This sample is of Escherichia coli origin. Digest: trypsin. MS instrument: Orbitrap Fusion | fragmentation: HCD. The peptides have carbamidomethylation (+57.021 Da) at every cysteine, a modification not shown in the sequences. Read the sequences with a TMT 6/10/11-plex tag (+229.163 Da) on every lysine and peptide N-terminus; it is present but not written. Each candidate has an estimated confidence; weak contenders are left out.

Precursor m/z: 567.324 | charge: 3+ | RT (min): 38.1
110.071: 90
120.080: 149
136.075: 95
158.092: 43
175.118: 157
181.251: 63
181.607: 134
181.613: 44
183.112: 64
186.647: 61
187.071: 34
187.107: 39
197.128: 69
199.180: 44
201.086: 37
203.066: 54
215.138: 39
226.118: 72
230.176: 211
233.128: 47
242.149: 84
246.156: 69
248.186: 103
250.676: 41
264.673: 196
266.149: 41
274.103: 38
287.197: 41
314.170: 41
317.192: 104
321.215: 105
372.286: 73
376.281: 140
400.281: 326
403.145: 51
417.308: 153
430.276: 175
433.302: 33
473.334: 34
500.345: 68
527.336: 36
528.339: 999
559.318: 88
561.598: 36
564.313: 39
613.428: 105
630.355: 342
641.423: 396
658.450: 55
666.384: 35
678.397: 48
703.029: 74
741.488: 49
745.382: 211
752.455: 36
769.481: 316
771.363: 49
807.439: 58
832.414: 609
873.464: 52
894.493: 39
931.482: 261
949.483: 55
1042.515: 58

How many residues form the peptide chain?
14 residues in total.

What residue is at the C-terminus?
R, arginine.

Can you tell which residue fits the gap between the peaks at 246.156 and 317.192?
Gap of 71.036 observed, consistent with residue mass 71.037 for alanine (A).

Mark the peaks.
175.118 y1
246.156 y2
317.192 y3
430.276 y4
559.318 y5
630.355 y6
745.382 y7
832.414 y8
931.482 y9
641.423 b4
769.481 b5
158.092 y1-NH3
1042.515 y10-NH3
752.455 b5-NH3
187.071 int DA
187.107 int VS
201.086 int AE
203.066 int SD
242.149 int IQ
274.103 int SDA
314.170 int AEL
403.145 int SDAE

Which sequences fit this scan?
GIQLQVSDAELAAR, probability 0.99

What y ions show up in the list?
y1, y2, y3, y4, y5, y6, y7, y8 and y9.

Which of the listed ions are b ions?
b4 and b5.

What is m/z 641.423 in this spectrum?
For m/z 641.423, the assignment is b4: the first 4 residues (GIQL), charge 1+.

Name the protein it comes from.
Dihydroxy-acid dehydratase (ilvD, Q8XAV1), residues 555 to 568.